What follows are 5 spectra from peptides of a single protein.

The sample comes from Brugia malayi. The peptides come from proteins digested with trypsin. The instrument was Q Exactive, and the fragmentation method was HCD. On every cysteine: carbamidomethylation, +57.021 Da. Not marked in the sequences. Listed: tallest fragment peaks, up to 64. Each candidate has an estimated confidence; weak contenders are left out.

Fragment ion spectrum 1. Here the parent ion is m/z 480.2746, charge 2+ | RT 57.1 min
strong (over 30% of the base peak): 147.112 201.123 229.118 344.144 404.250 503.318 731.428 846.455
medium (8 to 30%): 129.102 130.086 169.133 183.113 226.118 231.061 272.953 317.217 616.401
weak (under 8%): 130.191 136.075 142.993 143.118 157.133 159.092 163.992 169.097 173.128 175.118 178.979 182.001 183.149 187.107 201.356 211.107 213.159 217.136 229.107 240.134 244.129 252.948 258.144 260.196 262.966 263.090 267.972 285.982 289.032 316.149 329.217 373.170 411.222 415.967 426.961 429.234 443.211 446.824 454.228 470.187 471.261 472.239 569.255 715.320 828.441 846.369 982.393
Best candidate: IDDIVSGIK, probability 99%
Annotated peaks: 147.112: y1, 260.196: y2, 317.217: y3, 404.250: y4, 503.318: y5, 616.401: y6, 731.428: y7, 846.455: y8, 229.118: b2, 344.144: b3, 129.102: y1-H2O, 130.086: y1-NH3, 828.441: y8-H2O, 211.107: b2-H2O, 201.123: a2, 316.149: a3, 169.097: int(VS-H2O), 187.107: int(VS), 213.159: int(IV), 226.118: int(VSG-H2O), 231.061: int(DD), 240.134: int(SGI-H2O), 244.129: int(VSG), 258.144: int(SGI), 443.211: int(DDIV)

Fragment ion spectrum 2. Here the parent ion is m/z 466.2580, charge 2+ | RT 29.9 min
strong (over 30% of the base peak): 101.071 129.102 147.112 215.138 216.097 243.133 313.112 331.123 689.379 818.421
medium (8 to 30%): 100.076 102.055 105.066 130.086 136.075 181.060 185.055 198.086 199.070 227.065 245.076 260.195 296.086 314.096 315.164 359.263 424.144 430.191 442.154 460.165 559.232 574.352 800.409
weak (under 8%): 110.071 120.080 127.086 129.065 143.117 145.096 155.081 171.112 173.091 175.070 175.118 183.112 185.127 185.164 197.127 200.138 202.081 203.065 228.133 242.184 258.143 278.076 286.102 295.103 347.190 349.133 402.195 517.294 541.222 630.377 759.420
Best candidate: IEDSQVIK, probability 99%
Annotated peaks: 147.112: y1, 260.195: y2, 359.263: y3, 574.352: y5, 689.379: y6, 818.421: y7, 243.133: b2, 129.102: y1-H2O, 130.086: y1-NH3, 242.184: y2-H2O, 800.409: y7-H2O, 215.138: a2, 175.070: int(DS-CO), 185.055: int(DS-H2O), 198.086: int(SQ-H2O), 200.138: int(QV-CO), 203.065: int(DS), 216.097: int(SQ), 227.065: int(ED-H2O), 228.133: int(QV), 245.076: int(ED), 313.112: int(DSQ-H2O), 315.164: int(SQV), 331.123: int(DSQ), 430.191: int(DSQV), 460.165: int(EDSQ), 101.071: imm. Q, 102.055: imm. E

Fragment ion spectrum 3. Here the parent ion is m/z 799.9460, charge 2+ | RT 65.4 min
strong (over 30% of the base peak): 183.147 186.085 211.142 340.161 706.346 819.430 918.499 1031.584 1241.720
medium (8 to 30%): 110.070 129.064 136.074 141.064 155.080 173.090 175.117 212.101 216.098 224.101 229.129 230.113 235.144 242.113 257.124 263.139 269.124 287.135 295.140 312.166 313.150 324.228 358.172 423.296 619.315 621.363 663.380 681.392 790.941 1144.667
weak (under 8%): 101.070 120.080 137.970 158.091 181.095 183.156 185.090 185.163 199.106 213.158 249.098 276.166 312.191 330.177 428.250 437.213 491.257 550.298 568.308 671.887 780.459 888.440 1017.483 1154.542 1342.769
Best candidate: AGGATPIIVLSQNTTR, probability 99%
Annotated peaks: 175.117: y1, 276.166: y2, 491.257: y4, 619.315: y5, 706.346: y6, 819.430: y7, 918.499: y8, 1031.584: y9, 1144.667: y10, 1241.720: y11, 621.363: y11++, 1342.769: y12, 671.887: y12++, 129.064: b2, 186.085: b3, 257.124: b4, 358.172: b5, 568.308: b7, 681.392: b8, 780.459: b9, 340.161: b5-H2O, 437.213: b6-H2O, 550.298: b7-H2O, 663.380: b8-H2O, 101.070: a2, 158.091: a3, 229.129: a4, 330.177: a5, 790.941: prec-H2O++, 155.080: int(AT-H2O), 173.090: int(AT), 181.095: int(TP-H2O), 183.147: int(PI-CO), 185.163: int(IV-CO), 199.106: int(TP), 211.142: int(PI), 212.101: int(GAT-H2O), 213.158: int(IV), 216.098: int(SQ), 230.113: int(GAT), 287.135: int(GGAT), 312.191: int(TPI), 324.228: int(PII), 423.296: int(PIIV), 428.250: int(VLSQ)

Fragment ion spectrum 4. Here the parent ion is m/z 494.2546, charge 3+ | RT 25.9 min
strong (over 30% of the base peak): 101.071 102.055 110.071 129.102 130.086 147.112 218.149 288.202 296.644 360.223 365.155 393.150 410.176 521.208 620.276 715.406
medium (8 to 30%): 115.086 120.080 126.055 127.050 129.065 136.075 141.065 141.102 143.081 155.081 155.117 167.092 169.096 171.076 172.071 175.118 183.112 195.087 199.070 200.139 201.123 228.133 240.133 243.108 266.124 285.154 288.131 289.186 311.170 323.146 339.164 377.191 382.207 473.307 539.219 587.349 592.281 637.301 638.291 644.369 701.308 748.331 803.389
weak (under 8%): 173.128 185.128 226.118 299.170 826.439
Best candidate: ESGHQVQAGNIAAAK, probability 99%
Annotated peaks: 147.112: y1, 218.149: y2, 289.186: y3, 360.223: y4, 473.307: y5, 587.349: y6, 644.369: y7, 715.406: y8, 539.219: b5, 638.291: b6, 129.102: y1-H2O, 130.086: y1-NH3, 200.139: y2-H2O, 201.123: y2-NH3, 826.439: y9-NH3, 199.070: b2-H2O, 393.150: b4-H2O, 521.208: b5-H2O, 620.276: b6-H2O, 748.331: b7-H2O, 102.055: a1, 115.086: int(AA-CO), 129.065: int(AG), 143.081: int(AA), 167.092: int(GH-CO), 172.071: int(GN), 185.128: int(IA), 195.087: int(GH), 228.133: int(QV), 243.108: int(AGN), 266.124: int(HQ), 285.154: int(GNI), 299.170: int(VQA), 323.146: int(GHQ), 410.176: int(SGHQ), 101.071: imm. Q, 110.071: imm. H

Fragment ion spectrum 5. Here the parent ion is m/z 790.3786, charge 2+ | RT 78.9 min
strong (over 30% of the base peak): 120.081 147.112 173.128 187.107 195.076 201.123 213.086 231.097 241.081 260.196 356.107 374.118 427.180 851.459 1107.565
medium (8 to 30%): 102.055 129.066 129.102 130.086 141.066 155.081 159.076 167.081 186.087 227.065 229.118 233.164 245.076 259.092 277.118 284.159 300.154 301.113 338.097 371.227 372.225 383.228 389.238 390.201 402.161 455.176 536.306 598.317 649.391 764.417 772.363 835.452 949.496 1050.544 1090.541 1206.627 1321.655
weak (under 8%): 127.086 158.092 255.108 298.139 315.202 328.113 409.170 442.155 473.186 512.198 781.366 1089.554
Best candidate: EEDVGTNADLFEIK, probability 99%
Annotated peaks: 147.112: y1, 260.196: y2, 389.238: y3, 536.306: y4, 649.391: y5, 764.417: y6, 835.452: y7, 949.496: y8, 1050.544: y9, 1107.565: y10, 1206.627: y11, 1321.655: y12, 259.092: b2, 374.118: b3, 473.186: b4, 129.102: y1-H2O, 130.086: y1-NH3, 371.227: y3-H2O, 1089.554: y10-H2O, 1090.541: y10-NH3, 241.081: b2-H2O, 356.107: b3-H2O, 455.176: b4-H2O, 512.198: b5-H2O, 102.055: a1, 231.097: a2, 781.366: prec-H2O++, 141.066: int(GT-H2O), 158.092: int(NA-CO), 159.076: int(GT), 186.087: int(NA), 201.123: int(DL-CO), 227.065: int(ED-H2O), 229.118: int(DL), 245.076: int(ED), 277.118: int(FE), 300.154: int(ADL), 301.113: int(NAD), 390.201: int(LFE), 402.161: int(TNAD), 120.081: imm. F

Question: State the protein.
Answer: T-complex protein 1 subunit gamma (bma-cct-3, A0A0K0IYP4).

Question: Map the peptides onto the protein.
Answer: AGGATPIIVLSQNTTR (4-19), ESGHQVQAGNIAAAK (20-34), IEDSQVIK (213-220), EEDVGTNADLFEIK (344-357), IDDIVSGIK (523-531).

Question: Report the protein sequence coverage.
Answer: 62 of 547 residues (11%).